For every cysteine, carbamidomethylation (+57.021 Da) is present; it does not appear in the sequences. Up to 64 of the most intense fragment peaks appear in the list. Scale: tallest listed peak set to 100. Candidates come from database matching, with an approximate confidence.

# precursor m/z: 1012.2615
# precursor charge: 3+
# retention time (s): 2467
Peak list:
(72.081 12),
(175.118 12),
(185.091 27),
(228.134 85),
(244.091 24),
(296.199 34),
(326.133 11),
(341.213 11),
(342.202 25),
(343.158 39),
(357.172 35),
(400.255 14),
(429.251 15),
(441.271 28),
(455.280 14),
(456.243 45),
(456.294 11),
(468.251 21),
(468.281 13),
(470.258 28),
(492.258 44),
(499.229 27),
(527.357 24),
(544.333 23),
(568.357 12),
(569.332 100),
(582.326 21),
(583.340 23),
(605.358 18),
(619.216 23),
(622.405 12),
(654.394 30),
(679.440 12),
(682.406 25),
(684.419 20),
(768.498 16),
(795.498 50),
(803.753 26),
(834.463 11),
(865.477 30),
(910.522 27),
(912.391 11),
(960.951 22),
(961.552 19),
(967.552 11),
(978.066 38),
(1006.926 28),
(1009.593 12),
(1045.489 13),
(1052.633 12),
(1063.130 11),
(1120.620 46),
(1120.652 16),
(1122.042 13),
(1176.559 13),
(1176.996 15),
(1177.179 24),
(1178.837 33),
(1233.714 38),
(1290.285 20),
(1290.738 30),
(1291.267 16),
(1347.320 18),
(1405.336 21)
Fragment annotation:
| m/z | ion |
|---|---|
| 72.081 | imm. V |
| 175.118 | y1 |
| 228.134 | b2 |
| 326.133 | b3-NH3 |
| 342.202 | DLL internal |
| 343.158 | b3 |
| 441.271 | LLDV internal |
| 456.243 | b4 |
| 468.281 | PLSLG internal |
| 470.258 | QDLL internal |
| 569.332 | b5 |
| 682.406 | b6 |
| 795.498 | b7 |
| 910.522 | b8 |
| 978.066 | y19 2+ |
| 1009.593 | b9 |
| 1063.130 | y21 2+ |
| 1120.652 | y22 2+ |
| 1177.179 | y23 2+ |
| 1233.714 | y24 2+ |
| 1290.285 | y25 2+ |
Candidate sequences:
  VQDLLLLDVAPLSLGLETAGGVMTVLIKR, probable, 90%
Formula: C137H240N34O40S; Calculated monoisotopic mass: 3033.7512 Da; Precursor error: +3.8 ppm; Explained intensity: 42%; Backbone bonds with an ion: 10 of 28; Taxon: Equus caballus; Precursor neutral mass: 3033.763 Da; Stretches of unproven order: V1-Q2, P11-K28

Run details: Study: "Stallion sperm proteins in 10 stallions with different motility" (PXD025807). Species of origin: Equus caballus. Experimental condition: material: spermatozoa; method: reversed-phase UHPLC, positive ESI, Q-TOF, auto MS/MS, label-free. Digestion: trypsin. Fragmentation was carried out by CID.